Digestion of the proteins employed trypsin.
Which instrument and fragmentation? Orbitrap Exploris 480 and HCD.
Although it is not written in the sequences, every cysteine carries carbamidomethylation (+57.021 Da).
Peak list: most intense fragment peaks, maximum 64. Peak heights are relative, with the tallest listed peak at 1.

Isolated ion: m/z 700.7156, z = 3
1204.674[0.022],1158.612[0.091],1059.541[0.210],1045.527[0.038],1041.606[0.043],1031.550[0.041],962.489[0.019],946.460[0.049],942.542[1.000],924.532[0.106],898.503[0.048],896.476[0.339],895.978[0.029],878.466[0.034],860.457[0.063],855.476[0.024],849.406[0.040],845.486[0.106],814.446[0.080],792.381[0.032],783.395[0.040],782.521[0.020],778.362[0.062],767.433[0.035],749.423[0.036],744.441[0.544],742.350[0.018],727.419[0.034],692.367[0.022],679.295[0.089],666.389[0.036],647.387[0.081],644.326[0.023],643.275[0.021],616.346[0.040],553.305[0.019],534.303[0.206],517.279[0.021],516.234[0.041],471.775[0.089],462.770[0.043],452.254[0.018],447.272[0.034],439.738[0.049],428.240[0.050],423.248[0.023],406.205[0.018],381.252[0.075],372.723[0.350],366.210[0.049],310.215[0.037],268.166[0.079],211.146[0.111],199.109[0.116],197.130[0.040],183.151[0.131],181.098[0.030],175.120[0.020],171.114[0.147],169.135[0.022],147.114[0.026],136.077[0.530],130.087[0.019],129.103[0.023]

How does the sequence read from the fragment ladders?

At charge 3+, a precursor m/z of 700.7156 gives a neutral mass of 2099.125 Da.

Series: y; read from: C-terminus; start: water plus a proton (19.018):
y1 147.114: +128.096 = K
y? 447.272: +300.158 = a gap, not read here
y? 534.303: +87.031 = S
y? 647.387: +113.084 = L/I
y? 744.441: +97.054 = P
y? 845.486: +101.045 = T
y? 942.542: +97.056 = P
y? 1041.606: +99.064 = V
y? 1204.674: +163.068 = Y
MH+ exceeds the last y ion by 895.46, corresponding to a gap, not read here

b ions read from the N-terminal end; the starting point is a proton (1.007):
b2 211.146: +210.139 = a gap that fits L/I + P (order open)
b3 310.215: +99.069 = V
b4 381.252: +71.037 = A
b? 666.389: +285.137 = a gap that fits E + R, or V + W (order open)
b? 767.433: +101.044 = T
b? 896.476: +129.043 = E
b? 1059.541: +163.065 = Y
b? 1158.612: +99.071 = V

So far the sequence reads {210.139}VA{285.137}TEYVPTPLS{300.158}K, with masses in place of the unread parts. I and L are not distinguished.

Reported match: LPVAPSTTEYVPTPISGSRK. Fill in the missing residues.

Gap 210.139 -> LP (210.137)
Gap 285.137 -> PST (285.132)
Gap 300.158 -> GSR (300.155)
Peptide mass: 2099.126 Da (calculated).

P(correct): 99%
Matched peaks: 129.103 = y1-18, 130.087 = y1-17, 136.077 = immonium Y, 147.114 = y1, 169.135 = int(PV-28), 171.114 = int(VA), 181.098 = int(PT-18), 183.151 = a2, 197.130 = int(PV), 199.109 = int(PT), 211.146 = b2, 268.166 = int(PVA), 310.215 = b3, 372.723 = y7(2+), 381.252 = b4, 423.248 = y8(2+), 447.272 = y4, 452.254 = int(PVAPS), 462.770 = y9-18(2+), 471.775 = y9(2+), 516.234 = int(PSTTE), 517.279 = y5-17, 534.303 = y5, 553.305 = int(PVAPST), 647.387 = y6, 666.389 = b7, 679.295 = int(PSTTEY), 727.419 = y7-17, 744.441 = y7, 749.423 = b8-18, 767.433 = b8, 845.486 = y8, 860.457 = y16(2+), 878.466 = b9-18, 895.978 = y17(2+), 896.476 = b9, 924.532 = y9-18, 942.542 = y9, 1031.550 = a10, 1041.606 = y10, 1059.541 = b10, 1158.612 = b11, 1204.674 = y11